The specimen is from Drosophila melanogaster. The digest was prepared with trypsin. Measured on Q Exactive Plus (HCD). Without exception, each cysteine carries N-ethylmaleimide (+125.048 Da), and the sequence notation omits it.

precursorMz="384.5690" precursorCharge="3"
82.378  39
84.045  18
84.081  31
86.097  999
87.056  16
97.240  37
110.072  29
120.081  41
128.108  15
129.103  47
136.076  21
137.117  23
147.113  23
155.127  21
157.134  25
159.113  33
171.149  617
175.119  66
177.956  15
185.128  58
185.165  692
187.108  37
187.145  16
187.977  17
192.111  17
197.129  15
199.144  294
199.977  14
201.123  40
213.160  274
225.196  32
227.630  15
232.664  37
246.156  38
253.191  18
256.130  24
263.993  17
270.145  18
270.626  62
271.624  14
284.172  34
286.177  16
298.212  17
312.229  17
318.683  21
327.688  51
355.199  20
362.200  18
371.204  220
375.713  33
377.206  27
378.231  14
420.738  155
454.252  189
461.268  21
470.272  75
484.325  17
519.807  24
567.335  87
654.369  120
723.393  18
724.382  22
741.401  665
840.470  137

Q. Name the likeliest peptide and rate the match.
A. IVVVSSLAHAR
Confidence: high, 99%
Competing matches: none

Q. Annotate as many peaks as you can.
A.
- 175.119: y1
- 246.156: y2
- 192.111: y3^2+
- 454.252: y4
- 227.630: y4^2+
- 567.335: y5
- 284.172: y5^2+
- 654.369: y6
- 327.688: y6^2+
- 741.401: y7
- 371.204: y7^2+
- 840.470: y8
- 420.738: y8^2+
- 470.272: y9^2+
- 519.807: y10^2+
- 213.160: b2
- 312.229: b3
- 318.683: y6-H2O^2+
- 723.393: y7-H2O
- 362.200: y7-H2O^2+
- 461.268: y9-H2O^2+
- 185.165: a2
- 157.134: LA-CO internal
- 159.113: VS-CO internal
- 171.149: VV-CO internal
- 185.128: LA internal
- 187.108: VS internal
- 199.144: VV internal
- 201.123: SL internal
- 286.177: VVS internal
- 298.212: VVV internal
- 86.097: Imm-L/I
- 110.072: Imm-H

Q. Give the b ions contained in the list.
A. b2 and b3.

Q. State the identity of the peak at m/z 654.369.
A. The annotation at m/z 654.369 is y6, which stands for the last 6 residues (SLAHAR), charge 1+.

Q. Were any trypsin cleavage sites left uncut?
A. Count: 0.

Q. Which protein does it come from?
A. NADP-retinol dehydrogenase (CG2064-RA, C1C590), residues 193 to 203; it is shared, with other genes numbering 1.